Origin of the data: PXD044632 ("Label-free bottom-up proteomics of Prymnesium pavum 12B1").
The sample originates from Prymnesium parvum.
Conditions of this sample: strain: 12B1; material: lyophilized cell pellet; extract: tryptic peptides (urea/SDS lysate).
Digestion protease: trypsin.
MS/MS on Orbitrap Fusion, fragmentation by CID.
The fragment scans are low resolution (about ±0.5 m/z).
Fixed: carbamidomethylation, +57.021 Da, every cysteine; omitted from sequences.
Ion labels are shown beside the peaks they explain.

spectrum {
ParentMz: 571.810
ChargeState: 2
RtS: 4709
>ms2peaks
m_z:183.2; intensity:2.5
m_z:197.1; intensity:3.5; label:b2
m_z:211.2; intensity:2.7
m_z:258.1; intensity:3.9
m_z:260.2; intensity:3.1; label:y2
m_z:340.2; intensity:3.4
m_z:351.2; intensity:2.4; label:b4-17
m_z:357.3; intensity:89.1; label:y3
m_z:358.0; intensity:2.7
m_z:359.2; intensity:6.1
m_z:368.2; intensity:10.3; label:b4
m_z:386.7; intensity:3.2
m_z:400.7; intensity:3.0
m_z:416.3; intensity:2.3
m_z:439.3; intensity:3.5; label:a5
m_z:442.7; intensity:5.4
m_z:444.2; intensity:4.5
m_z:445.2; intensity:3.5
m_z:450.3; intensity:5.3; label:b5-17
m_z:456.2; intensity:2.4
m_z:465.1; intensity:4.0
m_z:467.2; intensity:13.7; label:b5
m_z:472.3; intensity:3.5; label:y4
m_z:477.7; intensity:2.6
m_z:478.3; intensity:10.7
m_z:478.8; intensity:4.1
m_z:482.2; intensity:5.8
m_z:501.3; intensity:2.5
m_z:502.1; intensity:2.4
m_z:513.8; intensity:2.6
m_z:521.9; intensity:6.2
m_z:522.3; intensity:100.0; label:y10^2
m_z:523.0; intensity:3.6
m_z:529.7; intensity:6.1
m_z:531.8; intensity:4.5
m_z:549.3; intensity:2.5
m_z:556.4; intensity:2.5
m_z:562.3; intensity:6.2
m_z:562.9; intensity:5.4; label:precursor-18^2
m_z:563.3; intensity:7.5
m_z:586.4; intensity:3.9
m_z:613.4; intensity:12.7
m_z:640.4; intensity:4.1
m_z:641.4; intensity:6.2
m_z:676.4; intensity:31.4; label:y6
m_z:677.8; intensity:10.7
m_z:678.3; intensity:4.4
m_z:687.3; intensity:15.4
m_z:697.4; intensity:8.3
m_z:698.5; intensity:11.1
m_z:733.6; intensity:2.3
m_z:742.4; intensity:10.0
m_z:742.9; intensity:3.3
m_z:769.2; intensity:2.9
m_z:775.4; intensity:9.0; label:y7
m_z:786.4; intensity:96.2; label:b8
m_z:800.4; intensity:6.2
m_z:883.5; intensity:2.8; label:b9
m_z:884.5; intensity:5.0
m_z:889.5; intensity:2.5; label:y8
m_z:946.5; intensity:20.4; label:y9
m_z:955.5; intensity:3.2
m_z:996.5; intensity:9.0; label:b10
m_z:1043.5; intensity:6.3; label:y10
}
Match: VPGNVGFDPLK, 0.99
Backbone bonds with an ion: 9 of 10
Source protein: Light-harvesting complex protein (AB1Y20_000956, A0AB34K6U6)
Residues: 153-163
Taxon: Prymnesium parvum
Neutral mass: 1141.605 Da